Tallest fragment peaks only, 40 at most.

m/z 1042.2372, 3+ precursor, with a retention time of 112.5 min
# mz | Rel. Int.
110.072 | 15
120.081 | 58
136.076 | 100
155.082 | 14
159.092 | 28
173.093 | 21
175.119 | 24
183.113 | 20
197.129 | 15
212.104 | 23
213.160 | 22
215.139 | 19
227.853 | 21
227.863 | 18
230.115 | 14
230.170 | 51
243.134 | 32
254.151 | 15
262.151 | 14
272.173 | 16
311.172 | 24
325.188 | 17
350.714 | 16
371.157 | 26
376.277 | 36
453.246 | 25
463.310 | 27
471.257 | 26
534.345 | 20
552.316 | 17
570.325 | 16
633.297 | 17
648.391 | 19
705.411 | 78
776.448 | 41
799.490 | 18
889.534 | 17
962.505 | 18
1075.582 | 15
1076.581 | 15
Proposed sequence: VGATAAVYSAAILEYLTAEVLELAGNASK(+229.16)
Est. probability: 90%
Competing matches: none found
Modifications: a TMT 6/10/11-plex tag on K29
Explained intensity: 69%
Bonds covered: 11 of 28
Protein match: Histone H2A.v (His2Av, P08985)
Observed mass: 3123.690 Da
Order not shown by the fragments: V1-A6, Y8-A11, L13-E22
Labelled peaks: 136.08 = imm(Y) | 155.08 = int AT-H2O | 173.09 = int AT | 197.13 = int LT-H2O | 212.10 = int GAT-H2O | 213.16 = int VL | 215.14 = int LT | 230.12 = int GAT | 230.17 = tag ion | 243.13 = int LE | 311.17 = b4-H2O | 376.28 = y1 | 453.25 = b6-H2O | 463.31 = y2 | 471.26 = b6 | 534.35 = y3 | 552.32 = b7-H2O | 570.33 = b7 | 648.39 = y4 | 705.41 = y5 | 776.45 = y6 | 889.53 = y7 | 962.51 = b11 | 1075.58 = b12 | 1076.58 = b12 isotope

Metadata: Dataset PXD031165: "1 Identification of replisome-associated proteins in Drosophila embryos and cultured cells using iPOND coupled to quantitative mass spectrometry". The sample derives from Drosophila melanogaster. The sample: extract: iPOND streptavidin pull-down of EdU-labelled nascent chromatin; multiplexed conditions: EdU pulse and thymidine chase replicates. Protease used: trypsin. The experiment used HCD for fragmentation.